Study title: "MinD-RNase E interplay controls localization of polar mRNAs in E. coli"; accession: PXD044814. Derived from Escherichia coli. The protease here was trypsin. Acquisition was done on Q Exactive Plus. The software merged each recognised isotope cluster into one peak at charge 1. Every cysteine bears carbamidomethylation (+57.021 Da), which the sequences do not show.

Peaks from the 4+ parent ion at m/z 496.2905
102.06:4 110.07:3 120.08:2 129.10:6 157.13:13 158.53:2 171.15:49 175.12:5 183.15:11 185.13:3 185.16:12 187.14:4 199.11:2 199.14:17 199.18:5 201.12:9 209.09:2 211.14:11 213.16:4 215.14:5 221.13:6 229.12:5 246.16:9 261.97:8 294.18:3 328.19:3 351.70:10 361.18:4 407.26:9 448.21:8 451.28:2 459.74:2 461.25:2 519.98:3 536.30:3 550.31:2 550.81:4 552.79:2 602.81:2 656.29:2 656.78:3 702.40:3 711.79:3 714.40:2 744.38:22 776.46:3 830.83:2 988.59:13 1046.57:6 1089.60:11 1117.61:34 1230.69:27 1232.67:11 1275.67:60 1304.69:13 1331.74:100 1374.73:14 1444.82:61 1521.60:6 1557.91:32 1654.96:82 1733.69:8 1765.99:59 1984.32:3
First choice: VVEPLITLAKTDSVANRR, 99%
Calculated mass: 1981.1320 Da | Share of listed intensity explained: 67% | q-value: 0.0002 | Protein's organism: Escherichia coli | Neutral mass: 1981.133 Da
Peak labels: 102.06 (Imm-E) | 157.13 (int. LA-28) | 171.15 (a2) | 175.12 (y1) | 183.15 (int. PL-28) | 185.13 (int. LA) | 187.14 (int. IT-28) | 199.14 (b2) | 201.12 (int. VE-28) | 211.14 (int. PL) | 215.14 (int. IT) | 229.12 (int. VE) | 328.19 (b3) | 351.70 (y6^2+) | 459.74 (y8^2+) | 519.98 (y14^3+) | 702.40 (y6) | 714.40 (y13-17^2+) | 1046.57 (y9) | 1117.61 (y10) | 1230.69 (y11) | 1331.74 (y12) | 1444.82 (y13) | 1557.91 (y14) | 1654.96 (y15) | 1765.99 (y16-18)